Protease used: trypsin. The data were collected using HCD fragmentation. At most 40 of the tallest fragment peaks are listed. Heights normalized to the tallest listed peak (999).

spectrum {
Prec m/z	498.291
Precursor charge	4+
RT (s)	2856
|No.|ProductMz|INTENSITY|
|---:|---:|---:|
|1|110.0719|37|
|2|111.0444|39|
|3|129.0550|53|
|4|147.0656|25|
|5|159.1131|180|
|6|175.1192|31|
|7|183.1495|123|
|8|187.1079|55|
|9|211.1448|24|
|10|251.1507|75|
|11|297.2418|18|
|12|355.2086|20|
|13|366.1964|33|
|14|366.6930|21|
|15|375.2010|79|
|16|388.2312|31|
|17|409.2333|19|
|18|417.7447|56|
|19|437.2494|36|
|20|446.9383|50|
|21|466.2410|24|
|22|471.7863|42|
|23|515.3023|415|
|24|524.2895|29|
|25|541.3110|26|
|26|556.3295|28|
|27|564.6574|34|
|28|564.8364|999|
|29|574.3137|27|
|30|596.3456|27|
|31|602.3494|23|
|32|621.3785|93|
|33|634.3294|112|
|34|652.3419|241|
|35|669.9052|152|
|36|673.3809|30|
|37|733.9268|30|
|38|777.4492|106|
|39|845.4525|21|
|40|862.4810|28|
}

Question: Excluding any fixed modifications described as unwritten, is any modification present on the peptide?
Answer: No, nothing to report.

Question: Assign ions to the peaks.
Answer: 175.1192: y1 +R, 388.2312: y4 +GVG, 574.3137: y5 +W, 673.3809: y6 +V, 471.7863: y8²⁺ +IR, 515.3023: y9²⁺ +S, 564.8364: y10²⁺ +V, 621.3785: y11²⁺ +I, 669.9052: y12²⁺ +P, 446.9383: y12³⁺, 777.4492: y14²⁺ +SQ, 187.1079: b2 +SV, 437.2494: b4 +LH, 652.3419: b6 +SQ, 375.2010: b7²⁺ +P, 862.4810: b8 +I, 634.3294: b6-H2O, 366.1964: b7-H2O²⁺, 845.4525: b8-NH3, 159.1131: a2, 183.1495: int PI-CO, 211.1448: int PI, 251.1507: int LH, 466.2410: int LHSQ, 110.0719: imm(H)

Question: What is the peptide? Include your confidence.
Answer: SVLHSQPIVSIRVWGVGR, probability 99%